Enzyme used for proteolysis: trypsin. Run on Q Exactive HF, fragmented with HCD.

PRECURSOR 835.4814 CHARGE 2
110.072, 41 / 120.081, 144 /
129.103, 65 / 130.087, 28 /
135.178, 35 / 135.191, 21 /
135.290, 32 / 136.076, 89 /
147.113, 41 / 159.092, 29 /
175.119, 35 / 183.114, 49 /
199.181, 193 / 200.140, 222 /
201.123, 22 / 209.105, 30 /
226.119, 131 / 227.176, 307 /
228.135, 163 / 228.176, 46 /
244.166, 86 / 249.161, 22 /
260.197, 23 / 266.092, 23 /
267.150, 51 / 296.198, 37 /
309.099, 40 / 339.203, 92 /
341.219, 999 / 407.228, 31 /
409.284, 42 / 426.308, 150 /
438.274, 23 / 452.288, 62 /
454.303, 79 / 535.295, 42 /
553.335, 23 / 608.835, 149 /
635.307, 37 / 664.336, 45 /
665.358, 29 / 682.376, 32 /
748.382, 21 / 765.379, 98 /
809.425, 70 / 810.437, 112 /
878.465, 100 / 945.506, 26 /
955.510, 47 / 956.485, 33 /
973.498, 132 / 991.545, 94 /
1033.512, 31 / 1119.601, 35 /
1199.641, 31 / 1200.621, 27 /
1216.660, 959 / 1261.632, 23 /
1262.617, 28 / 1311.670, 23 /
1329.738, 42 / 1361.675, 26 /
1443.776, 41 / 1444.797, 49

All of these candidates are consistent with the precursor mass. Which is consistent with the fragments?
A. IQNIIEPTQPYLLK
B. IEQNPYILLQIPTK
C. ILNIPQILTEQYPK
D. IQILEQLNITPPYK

Pick C, ILNIPQILTEQYPK.

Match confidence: 0.99
Marked peaks: 129.103: y1-H2O, 130.087: y1-NH3, 136.076: immonium Y, 147.113: y1, 199.181: a2, 200.140: int(LN-CO), 226.119: int(PQ), 227.176: b2, 228.135: int(LN), 244.166: y2, 339.203: int(IPQ), 341.219: b3, 407.228: y3, 426.308: a4, 438.274: int(LNIP), 452.288: int(IPQI), 454.303: b4, 535.295: y4, 553.335: int(PQILT), 608.835: y10(2+), 664.336: y5, 682.376: int(PQILTE), 765.379: y6, 878.465: y7, 991.545: y8, 1119.601: y9, 1199.641: y10-NH3, 1216.660: y10, 1329.738: y11, 1443.776: y12